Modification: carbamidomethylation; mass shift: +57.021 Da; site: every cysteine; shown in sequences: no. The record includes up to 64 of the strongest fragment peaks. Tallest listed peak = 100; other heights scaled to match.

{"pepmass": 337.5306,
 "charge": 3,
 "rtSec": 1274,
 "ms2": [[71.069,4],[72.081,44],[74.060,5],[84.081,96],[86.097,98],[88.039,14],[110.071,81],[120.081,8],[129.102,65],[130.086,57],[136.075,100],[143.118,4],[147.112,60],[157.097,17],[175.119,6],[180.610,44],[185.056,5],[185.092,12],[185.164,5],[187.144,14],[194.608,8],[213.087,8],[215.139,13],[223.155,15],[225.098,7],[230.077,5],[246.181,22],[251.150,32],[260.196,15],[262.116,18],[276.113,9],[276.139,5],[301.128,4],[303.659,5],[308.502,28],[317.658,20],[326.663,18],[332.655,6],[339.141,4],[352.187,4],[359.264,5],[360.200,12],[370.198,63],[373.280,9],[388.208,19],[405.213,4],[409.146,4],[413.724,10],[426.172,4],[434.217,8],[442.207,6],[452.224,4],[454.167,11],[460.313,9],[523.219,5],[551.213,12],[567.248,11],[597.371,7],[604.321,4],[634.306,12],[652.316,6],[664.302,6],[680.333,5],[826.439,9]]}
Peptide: HLHYTIVK
Confidence: secure, 99%
Mods: none; Formula: C48H75N13O11; Error: -0.9 ppm; Explained intensity: 71%; Bonds covered: 6 of 7; Order not fixed by the main ion series: H1-L2
Identified fragments:
| m/z | ion |
|---|---|
| 72.081 | immonium V |
| 74.060 | y(1)++ |
| 84.081 | immonium K-NH3 |
| 86.097 | immonium L/I |
| 110.071 | immonium H |
| 129.102 | y(1)-H2O |
| 130.086 | y(1)-NH3 |
| 136.075 | immonium Y |
| 147.112 | y(1) |
| 187.144 | internal-TI-CO |
| 194.608 | b(3)++ |
| 215.139 | internal-TI |
| 223.155 | a(2) |
| 246.181 | y(2) |
| 251.150 | b(2) |
| 276.139 | b(4)++ |
| 301.128 | internal-HY |
| 317.658 | b(5)-H2O++ |
| 326.663 | b(5)++ |
| 359.264 | y(3) |
| 370.198 | b(3)-H2O |
| 388.208 | b(3) |
| 460.313 | y(4) |
| 634.306 | b(5)-H2O |
| 652.316 | b(5) |

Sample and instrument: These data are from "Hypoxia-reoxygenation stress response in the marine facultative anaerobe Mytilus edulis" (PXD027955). Derived from Mytilus edulis. Conditions of this sample: material: digestive gland mitochondria; extract: phosphoprotein enrichment; treatment: hypoxia-reoxygenation (10 min anoxia, 15 min reoxygenation). The digesting enzyme was trypsin. Analysis was carried out on Q Exactive.